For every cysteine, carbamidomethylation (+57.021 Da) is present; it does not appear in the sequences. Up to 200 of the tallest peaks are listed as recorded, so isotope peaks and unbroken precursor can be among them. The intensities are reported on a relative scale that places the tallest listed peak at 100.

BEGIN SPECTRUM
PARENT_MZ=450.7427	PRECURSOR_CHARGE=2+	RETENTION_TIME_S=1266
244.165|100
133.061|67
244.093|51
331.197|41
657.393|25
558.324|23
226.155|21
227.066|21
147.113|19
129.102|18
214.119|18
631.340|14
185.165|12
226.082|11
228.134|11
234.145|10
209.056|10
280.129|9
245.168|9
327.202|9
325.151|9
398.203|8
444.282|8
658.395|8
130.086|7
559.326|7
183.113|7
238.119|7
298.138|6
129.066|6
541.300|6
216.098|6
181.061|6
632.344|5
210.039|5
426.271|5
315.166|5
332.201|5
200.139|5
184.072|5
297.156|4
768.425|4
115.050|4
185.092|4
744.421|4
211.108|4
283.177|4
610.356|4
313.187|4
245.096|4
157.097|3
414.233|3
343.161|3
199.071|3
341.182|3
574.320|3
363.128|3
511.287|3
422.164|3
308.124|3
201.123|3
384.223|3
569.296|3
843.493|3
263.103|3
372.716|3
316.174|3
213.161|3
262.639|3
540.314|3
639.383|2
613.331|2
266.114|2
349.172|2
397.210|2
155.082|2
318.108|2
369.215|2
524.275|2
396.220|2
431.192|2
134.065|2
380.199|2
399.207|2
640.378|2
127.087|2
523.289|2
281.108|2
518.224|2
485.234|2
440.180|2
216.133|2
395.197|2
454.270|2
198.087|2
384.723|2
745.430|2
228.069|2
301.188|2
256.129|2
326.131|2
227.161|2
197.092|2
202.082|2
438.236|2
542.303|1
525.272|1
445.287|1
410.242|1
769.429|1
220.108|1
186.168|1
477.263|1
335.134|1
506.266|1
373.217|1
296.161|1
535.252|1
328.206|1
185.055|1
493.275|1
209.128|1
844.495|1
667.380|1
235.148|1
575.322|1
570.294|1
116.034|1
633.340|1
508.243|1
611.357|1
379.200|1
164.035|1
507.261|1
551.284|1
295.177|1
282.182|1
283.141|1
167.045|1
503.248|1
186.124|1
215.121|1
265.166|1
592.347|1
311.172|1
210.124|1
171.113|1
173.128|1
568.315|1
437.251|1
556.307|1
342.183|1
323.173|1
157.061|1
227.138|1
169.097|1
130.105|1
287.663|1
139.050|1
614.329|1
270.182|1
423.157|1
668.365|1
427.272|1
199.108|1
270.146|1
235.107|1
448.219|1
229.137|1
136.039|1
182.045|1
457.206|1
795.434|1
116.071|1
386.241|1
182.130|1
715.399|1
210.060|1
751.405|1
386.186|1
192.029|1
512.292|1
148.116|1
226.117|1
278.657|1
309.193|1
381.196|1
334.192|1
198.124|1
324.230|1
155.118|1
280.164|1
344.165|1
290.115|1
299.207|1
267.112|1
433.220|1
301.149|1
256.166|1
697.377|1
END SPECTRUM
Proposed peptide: DQVNLSPK
Certainty: firm
Runners-up: -
Precursor error: -0.4 ppm
Matched intensity: 58%
Bonds covered: 6 of 7
Observed mass: 899.471 Da
Order not shown by the fragments: D1-Q2
Peak annotations: y1-H2O = 129.102, y1-NH3 = 130.086, y1-H2O iso1 = 130.105, y1 = 147.113, y1 iso1 = 148.116, internal SP-CO = 157.097, internal LS-CO = 173.128, internal LS-H2O = 183.113, internal SP = 185.092, internal VN-CO = 186.124, internal QV-CO = 200.139, internal LS = 201.123, internal VN = 214.119, internal VN iso1 = 215.121, a2 = 216.098, b2-H2O = 226.082, y2-H2O = 226.155, b2-NH3 = 227.066, y2-NH3 = 227.138, y2-H2O iso1 = 227.161, b2-NH3 iso1 = 228.069, internal QV = 228.134, internal QV iso1 = 229.137, b2 = 244.093, y2 = 244.165, b2 iso1 = 245.096, y2 iso1 = 245.168, y3-H2O = 313.187, a3 = 315.166, b3-H2O = 325.151, b3-NH3 = 326.131, internal VNL = 327.202, internal VNL iso1 = 328.206, y3 = 331.197, y3 iso1 = 332.201, b3 = 343.161, b3 iso1 = 344.165, y7-H2O++ = 384.223, y7-H2O++ iso1 = 384.723, internal VNLS = 414.233, y4-H2O = 426.271, y4-H2O iso1 = 427.272, b4-NH3 = 440.180, y4 = 444.282, y4 iso1 = 445.287, b4 = 457.206, y5-H2O = 540.314, y5-NH3 = 541.300, y5-NH3 iso1 = 542.303, y5 = 558.324, y5 iso1 = 559.326, y6-H2O = 639.383, y6 = 657.393, y6 iso1 = 658.395, y7-NH3 = 768.425, y7-NH3 iso1 = 769.429

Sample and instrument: Recorded for this sample: run type: standard. Fragmentation by HCD. These are synthetic peptides, not a digest.